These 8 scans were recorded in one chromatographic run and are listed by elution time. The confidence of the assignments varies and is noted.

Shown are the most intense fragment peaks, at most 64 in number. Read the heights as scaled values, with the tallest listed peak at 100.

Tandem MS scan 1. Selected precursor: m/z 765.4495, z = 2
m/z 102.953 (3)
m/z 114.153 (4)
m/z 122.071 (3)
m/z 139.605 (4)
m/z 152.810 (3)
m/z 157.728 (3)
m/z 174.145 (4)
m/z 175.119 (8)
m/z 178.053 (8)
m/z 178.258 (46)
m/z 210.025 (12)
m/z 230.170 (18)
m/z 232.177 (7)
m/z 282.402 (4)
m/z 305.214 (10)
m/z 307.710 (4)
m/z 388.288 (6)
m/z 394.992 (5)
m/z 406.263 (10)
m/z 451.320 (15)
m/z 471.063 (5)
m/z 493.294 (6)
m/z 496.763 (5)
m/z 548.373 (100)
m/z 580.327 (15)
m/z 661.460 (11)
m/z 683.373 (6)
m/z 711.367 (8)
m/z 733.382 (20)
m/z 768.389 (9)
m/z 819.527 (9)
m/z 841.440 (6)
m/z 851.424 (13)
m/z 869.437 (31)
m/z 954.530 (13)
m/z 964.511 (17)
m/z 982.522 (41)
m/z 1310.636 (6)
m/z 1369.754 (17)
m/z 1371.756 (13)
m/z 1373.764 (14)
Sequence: (tmtpro)-TSSMGTLPK(tmtpro)
ID confidence: secure
Protein: Hydroxymethylglutaryl-CoA lyase, mitochondrial (Hmgcl, P38060)
Assigned peaks: {"305.214": "intact tag", "406.263": "b1", "451.320": "y1", "493.294": "b2", "548.373": "y2", "580.327": "b3", "661.460": "y3", "683.373": "a4", "711.367": "b4", "768.389": "b5", "819.527": "y5", "841.440": "a6", "851.424": "b6-H2O", "869.437": "b6", "954.530": "a7", "964.511": "b7-H2O", "982.522": "b7"}

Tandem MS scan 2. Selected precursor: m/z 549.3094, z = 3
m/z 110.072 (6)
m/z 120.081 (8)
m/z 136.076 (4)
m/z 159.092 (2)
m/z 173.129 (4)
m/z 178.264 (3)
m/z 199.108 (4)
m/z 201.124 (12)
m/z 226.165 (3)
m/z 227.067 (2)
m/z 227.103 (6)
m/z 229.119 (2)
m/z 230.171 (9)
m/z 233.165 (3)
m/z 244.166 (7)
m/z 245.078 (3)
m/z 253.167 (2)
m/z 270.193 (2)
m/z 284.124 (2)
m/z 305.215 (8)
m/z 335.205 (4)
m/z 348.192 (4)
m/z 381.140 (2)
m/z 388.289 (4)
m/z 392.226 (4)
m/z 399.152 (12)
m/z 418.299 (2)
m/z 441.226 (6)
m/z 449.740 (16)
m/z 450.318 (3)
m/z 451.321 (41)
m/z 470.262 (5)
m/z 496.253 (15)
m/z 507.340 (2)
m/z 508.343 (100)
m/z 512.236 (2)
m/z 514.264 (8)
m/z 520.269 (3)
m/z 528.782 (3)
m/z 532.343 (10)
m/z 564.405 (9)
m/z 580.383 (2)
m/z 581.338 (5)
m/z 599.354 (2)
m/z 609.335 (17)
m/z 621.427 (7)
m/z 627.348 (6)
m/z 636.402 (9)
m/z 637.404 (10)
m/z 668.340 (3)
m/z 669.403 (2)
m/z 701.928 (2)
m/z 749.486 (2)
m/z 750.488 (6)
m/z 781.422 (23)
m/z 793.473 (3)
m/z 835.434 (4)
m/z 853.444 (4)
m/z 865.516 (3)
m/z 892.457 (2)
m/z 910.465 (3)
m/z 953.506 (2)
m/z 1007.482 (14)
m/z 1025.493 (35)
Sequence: EDLRLPEGDLGK(tmtpro)
ID confidence: secure
Protein: Eukaryotic translation initiation factor 5A-1 (Eif5a, P63242)
Assigned peaks: {"199.108": "internal PE-CO", "201.124": "internal DL-CO", "226.165": "y1++", "227.067": "b2-H2O", "227.103": "internal PE", "229.119": "internal DL", "245.078": "b2", "270.193": "internal LR", "284.124": "internal PEG", "305.215": "intact tag", "399.152": "internal PEGD", "451.321": "y1", "496.253": "b4-H2O", "508.343": "y2", "512.236": "internal PEGDL", "514.264": "b4", "599.354": "a5", "609.335": "b5-H2O", "621.427": "y3", "627.348": "b5", "793.473": "y5", "835.434": "b7-H2O", "853.444": "b7", "892.457": "b8-H2O", "910.465": "b8", "1007.482": "b9-H2O", "1025.493": "b9"}

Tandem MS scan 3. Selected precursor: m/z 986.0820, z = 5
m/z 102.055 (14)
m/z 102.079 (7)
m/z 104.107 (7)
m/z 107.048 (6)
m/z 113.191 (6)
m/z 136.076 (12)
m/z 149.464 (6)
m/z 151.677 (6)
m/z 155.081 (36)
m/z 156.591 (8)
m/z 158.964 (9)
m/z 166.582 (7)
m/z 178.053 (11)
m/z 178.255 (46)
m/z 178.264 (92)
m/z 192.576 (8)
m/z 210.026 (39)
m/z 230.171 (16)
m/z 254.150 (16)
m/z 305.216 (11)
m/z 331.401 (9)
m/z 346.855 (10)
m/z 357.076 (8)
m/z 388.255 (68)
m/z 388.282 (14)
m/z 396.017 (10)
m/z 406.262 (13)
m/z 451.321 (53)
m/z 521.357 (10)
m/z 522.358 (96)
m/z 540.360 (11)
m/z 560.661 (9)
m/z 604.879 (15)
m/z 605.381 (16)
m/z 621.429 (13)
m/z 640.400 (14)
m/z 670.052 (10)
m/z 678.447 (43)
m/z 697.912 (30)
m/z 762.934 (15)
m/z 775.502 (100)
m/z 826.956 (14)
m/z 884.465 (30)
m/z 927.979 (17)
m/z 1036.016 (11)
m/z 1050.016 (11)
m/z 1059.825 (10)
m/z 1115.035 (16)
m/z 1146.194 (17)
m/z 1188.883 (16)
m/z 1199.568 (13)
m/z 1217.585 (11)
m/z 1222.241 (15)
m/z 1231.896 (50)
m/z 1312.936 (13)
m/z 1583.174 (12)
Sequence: (tmtpro)-TLQK(tmtpro)EADEEDSDEETSYPERSEQEEELESEPGVAK(tmtpro) selected as M+1
ID confidence: probable
Protein: Mitochondrial transcription rescue factor 1 (Mtres1, Q9CQF4)
Assigned peaks: {"102.055": "immonium E", "136.076": "immonium Y", "155.081": "internal PG", "254.150": "internal PGV", "305.216": "intact tag", "388.255": "y5++", "406.262": "b1", "451.321": "y1", "522.358": "y2", "540.360": "b4++", "604.879": "b5++", "605.381": "b5++ 13C", "621.429": "y3", "640.400": "b6++", "678.447": "y4", "697.912": "b7++", "775.502": "y5", "826.956": "b9++", "884.465": "b10++", "927.979": "b11++", "1050.016": "b13++", "1059.825": "b22+++", "1199.568": "b16-H2O++"}

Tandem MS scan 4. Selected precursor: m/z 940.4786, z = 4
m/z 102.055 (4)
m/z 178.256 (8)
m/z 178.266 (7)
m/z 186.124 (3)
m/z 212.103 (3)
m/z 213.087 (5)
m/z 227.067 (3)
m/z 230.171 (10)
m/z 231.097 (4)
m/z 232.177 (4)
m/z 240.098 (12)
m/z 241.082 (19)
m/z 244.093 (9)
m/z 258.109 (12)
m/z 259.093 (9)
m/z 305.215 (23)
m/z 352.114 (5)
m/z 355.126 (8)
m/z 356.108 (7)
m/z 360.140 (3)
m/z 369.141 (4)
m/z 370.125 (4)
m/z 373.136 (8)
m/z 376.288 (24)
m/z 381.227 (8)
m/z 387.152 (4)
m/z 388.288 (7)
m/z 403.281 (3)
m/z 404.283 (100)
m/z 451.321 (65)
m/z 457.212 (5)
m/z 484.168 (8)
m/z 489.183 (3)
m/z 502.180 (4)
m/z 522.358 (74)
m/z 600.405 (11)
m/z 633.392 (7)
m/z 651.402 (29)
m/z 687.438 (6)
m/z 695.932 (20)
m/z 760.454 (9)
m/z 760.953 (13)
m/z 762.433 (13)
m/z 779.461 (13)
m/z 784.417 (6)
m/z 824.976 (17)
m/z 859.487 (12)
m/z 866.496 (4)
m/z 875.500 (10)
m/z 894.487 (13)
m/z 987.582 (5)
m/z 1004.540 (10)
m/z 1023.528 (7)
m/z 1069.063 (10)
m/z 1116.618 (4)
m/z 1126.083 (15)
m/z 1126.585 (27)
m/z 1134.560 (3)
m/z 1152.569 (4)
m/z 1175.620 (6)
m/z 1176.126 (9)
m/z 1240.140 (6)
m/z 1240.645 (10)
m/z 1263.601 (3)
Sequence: (tmtpro)-VPVSGDVK(tmtpro)EETEEENVEQEEN(deam)QEAK(tmtpro)
ID confidence: secure
Protein: Nebulette (Nebl, Q0II04)
Assigned peaks: {"102.055": "immonium E", "213.087": "internal ET-H2O", "231.097": "internal ET", "240.098": "internal EQ-H2O", "241.082": "internal EE-H2O", "244.093": "internal EN", "258.109": "internal EQ", "259.093": "internal EE", "305.215": "intact tag", "355.126": "internal EEN-H2O", "360.140": "internal EET", "369.141": "internal EQE-H2O", "373.136": "internal EEN", "376.288": "a1", "381.227": "y4-H2O++", "387.152": "internal EQE", "404.283": "b1", "451.321": "y1", "489.183": "internal EETE", "502.180": "internal EEEN", "522.358": "y2", "600.405": "b3", "633.392": "y3-H2O", "651.402": "y3", "687.438": "b4", "695.932": "b8++", "760.454": "b9++", "760.953": "b9++ 13C", "762.433": "y4-NH3", "779.461": "y4", "824.976": "b10++", "859.487": "b6", "866.496": "b11-H2O++", "875.500": "b11++", "894.487": "y5", "1004.540": "b13++", "1023.528": "y6", "1069.063": "b14++", "1126.083": "b15++", "1126.585": "b15++ 13C", "1134.560": "y7-H2O", "1152.569": "y7", "1175.620": "b16++", "1176.126": "b16++ 13C", "1240.140": "b17++", "1240.645": "b17++ 13C", "1263.601": "y8-NH3"}

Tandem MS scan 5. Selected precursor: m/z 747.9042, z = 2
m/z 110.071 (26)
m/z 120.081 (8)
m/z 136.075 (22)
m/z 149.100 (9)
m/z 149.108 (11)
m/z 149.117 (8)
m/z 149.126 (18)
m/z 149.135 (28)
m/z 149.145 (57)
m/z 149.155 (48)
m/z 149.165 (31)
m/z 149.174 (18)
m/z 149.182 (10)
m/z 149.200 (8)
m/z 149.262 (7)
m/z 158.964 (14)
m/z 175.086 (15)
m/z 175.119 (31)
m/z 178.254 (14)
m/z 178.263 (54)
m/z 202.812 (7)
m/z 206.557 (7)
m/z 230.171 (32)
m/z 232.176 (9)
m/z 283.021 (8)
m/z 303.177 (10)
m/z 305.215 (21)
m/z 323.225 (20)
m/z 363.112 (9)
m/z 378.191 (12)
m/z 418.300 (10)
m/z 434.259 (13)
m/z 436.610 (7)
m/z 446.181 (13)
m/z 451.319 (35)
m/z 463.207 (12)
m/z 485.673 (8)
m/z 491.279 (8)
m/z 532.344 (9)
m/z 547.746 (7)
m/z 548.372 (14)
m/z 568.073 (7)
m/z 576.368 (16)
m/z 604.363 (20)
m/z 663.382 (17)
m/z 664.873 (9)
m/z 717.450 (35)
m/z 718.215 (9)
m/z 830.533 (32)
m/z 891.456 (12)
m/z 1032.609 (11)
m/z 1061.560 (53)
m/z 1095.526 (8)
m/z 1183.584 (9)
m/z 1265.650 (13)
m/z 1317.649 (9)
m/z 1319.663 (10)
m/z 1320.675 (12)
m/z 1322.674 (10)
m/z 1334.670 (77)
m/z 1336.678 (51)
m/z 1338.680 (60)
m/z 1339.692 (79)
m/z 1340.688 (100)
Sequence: (tmtpro)-EGLLLW(ox)C(cam)QR
ID confidence: probable
Assigned peaks: {"175.119": "y1", "303.177": "y2", "305.215": "intact tag", "434.259": "b1", "446.181": "y3-NH3", "463.207": "y3", "491.279": "b2", "576.368": "a3", "604.363": "b3", "717.450": "b4", "830.533": "b5", "891.456": "y6", "1032.609": "b6", "1061.560": "y8"}

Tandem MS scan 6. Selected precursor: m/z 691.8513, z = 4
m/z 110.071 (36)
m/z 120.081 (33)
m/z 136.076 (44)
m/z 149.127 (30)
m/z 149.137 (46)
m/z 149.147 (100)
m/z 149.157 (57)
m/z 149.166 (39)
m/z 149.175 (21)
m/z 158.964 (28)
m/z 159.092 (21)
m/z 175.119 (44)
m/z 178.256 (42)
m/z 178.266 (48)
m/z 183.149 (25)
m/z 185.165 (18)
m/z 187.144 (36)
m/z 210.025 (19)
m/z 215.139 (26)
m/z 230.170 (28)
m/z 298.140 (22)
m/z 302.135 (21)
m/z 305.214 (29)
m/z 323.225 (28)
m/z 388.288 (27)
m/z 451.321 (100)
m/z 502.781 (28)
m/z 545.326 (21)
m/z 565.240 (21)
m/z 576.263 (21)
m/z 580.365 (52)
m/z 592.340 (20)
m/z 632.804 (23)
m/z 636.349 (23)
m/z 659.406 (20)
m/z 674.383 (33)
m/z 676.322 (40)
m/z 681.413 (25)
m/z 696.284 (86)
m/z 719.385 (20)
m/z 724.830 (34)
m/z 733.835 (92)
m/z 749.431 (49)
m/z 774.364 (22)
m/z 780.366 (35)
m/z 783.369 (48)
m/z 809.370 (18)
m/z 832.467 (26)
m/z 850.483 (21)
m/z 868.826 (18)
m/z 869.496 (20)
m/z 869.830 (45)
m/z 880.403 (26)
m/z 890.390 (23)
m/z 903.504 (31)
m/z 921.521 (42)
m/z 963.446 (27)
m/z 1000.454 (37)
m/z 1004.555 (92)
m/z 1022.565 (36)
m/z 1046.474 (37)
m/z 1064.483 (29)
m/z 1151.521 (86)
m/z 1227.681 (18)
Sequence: LGTLHGGLTATLVDSISTM(ox)ALMC(cam)TER
ID confidence: probable
Protein: Acyl-coenzyme A thioesterase 13 (Acot13, Q9CQR4)
Assigned peaks: {"110.071": "immonium H", "175.119": "y1", "302.135": "internal VDS", "502.781": "b11-H2O++", "565.240": "y4", "636.349": "b7", "696.284": "y5", "749.431": "b8", "809.370": "y6", "832.467": "b9-H2O", "850.483": "b9", "880.403": "y7", "903.504": "b10-H2O", "921.521": "b10", "963.446": "y8-CH4SO", "1004.555": "b11-H2O", "1022.565": "b11", "1064.483": "y9-CH4SO", "1151.521": "y10-CH4SO"}

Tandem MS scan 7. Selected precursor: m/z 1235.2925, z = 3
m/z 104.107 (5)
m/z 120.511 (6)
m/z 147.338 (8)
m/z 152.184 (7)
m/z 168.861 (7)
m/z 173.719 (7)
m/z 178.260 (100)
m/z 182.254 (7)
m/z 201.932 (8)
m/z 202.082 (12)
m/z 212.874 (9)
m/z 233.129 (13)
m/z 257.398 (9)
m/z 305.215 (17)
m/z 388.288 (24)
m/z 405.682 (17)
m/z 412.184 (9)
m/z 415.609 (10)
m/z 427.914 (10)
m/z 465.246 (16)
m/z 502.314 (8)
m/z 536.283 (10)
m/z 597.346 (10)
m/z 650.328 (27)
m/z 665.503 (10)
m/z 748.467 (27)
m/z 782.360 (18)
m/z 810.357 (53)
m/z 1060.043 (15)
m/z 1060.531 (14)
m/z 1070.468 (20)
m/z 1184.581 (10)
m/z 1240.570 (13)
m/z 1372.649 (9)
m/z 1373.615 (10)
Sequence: (tmtpro)-C(cam)ANC(cam)PYLGMPAFK(tmtpro)PGEQVLLSNSNLQDA selected as M+1
ID confidence: favoured
Close rivals: (tmtpro)-C(cam)ANC(cam)PYLGMPAFK(tmtpro)PGEQVLLSN(deam)SNLQDA (outside chance); (tmtpro)-C(cam)ANC(cam)PYLGMPAFK(tmtpro)PGEQVLLSNSN(deam)LQDA (outside chance)
Protein: Anamorsin (Ciapin1, Q8WTY4)
Assigned peaks under the best match: {"305.215": "intact tag", "412.184": "internal PGEQ", "465.246": "b1", "536.283": "b2", "650.328": "b3", "748.467": "internal PAFK(tmtpro)", "782.360": "a4", "810.357": "b4", "1060.043": "b13++", "1070.468": "b6", "1240.570": "b8"}

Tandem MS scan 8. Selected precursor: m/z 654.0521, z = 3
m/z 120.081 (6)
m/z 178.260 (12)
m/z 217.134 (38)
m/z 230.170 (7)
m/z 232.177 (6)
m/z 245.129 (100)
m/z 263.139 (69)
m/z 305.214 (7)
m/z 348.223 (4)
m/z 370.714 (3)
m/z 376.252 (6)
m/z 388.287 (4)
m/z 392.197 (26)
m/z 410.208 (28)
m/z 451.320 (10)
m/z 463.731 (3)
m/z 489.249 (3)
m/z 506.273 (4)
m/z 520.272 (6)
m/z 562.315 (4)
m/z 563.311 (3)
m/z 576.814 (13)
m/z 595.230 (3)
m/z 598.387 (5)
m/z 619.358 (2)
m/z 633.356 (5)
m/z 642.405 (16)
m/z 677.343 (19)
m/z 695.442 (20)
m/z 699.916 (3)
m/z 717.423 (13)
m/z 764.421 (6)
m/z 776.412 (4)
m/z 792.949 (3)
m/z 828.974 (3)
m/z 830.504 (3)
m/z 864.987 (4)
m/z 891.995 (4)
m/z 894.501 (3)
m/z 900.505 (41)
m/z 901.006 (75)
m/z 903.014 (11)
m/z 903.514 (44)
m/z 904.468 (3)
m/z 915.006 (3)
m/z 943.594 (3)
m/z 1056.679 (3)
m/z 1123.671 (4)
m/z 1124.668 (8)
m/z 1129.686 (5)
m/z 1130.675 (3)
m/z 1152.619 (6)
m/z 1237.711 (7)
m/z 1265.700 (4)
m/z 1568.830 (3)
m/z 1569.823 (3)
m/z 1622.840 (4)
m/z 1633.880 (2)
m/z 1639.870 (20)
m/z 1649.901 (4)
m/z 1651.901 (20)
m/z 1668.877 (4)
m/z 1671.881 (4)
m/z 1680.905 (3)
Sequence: unidentified

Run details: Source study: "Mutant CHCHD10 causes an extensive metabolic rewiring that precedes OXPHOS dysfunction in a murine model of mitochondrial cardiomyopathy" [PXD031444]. The origin of the sample is Mus musculus. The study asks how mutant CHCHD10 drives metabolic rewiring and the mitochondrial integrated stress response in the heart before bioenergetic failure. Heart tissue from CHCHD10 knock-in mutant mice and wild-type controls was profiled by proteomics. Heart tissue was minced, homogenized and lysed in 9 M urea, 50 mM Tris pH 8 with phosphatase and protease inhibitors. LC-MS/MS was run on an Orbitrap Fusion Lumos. Sample details: material: heart. The protein sample was treated with trypsin for digestion. Tandem mass spectra were obtained on Orbitrap Fusion Lumos by means of HCD fragmentation.